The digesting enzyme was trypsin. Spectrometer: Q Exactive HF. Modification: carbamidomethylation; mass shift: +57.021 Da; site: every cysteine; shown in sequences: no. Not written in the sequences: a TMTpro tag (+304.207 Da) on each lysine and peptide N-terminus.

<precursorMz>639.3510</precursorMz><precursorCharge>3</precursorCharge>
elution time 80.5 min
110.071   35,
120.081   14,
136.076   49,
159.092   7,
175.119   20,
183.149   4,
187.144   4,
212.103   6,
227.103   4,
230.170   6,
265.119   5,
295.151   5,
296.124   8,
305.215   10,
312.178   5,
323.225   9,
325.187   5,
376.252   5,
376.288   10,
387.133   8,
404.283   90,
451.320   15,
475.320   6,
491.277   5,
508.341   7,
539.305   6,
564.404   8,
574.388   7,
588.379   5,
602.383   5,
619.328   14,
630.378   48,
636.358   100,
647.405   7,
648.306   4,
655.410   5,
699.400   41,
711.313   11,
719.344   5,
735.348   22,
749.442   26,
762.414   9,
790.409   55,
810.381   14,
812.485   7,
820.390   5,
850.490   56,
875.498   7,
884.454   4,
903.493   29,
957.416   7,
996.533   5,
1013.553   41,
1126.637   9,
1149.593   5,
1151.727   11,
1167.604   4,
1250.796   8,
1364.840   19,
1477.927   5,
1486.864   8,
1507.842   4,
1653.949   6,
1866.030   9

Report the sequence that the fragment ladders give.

The precursor at m/z 639.3510 with charge 3+ has a neutral mass of 1915.031 Da.

y series (read from the C-terminus; start 19.018, water plus a proton):
y1 175.119: +156.101 = R
y2 312.178: +137.059 = H
y4 539.305: +227.127 = a gap (could be A + R, or L/I + N, or Q + V, in either order)
y5 636.358: +97.053 = P
y6 749.442: +113.084 = L/I
y7 850.490: +101.048 = T
y8 1013.553: +163.063 = Y
y9 1126.637: +113.084 = L/I
Subtracting the last y ion from MH+: 789.40 = a gap (residues unknown)

b series, read from the N-terminus, beginning at a proton (1.007):
b1 404.283: +403.276 = V with the terminal +304.21
b3 630.378: +226.095 = a gap (could be E + P, in either order)
b4 790.409: +160.031 = C(+57.02)
b5 903.493: +113.084 = L/I
b7 1167.604: +264.111 = a gap (could be T + Y, in either order)

Reading, N- to C-terminus: V<226.095>CLYTLP<227.127>HR (unresolved stretches are given as masses). I and L are not distinguished.

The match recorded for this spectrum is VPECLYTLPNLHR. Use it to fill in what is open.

Gap 226.095 -> PE (226.095)
Gap 227.127 -> NL (227.127)
Its calculated mass is 1915.031 Da, and the precursor gives 1915.031.

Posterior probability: 99%
Annotated peaks: 110.07 is Imm-H, 136.08 is Imm-Y, 175.12 is y(1), 212.10 is int. PN, 227.10 is int. PE, 265.12 is int. YT, 295.15 is y(2)-NH3, 305.22 is whole tag, 312.18 is y(2), 325.19 is int. LPN, 376.29 is a(1), 387.13 is int. PEC, 404.28 is b(1), 539.31 is y(4), 602.38 is a(3), 619.33 is y(5)-NH3, 630.38 is b(3), 636.36 is y(5), 749.44 is y(6), 762.41 is a(4), 790.41 is b(4), 850.49 is y(7), 875.50 is a(5), 903.49 is b(5), 996.53 is y(8)-NH3, 1013.55 is y(8), 1126.64 is y(9), 1149.59 is b(7)-H2O, 1167.60 is b(7)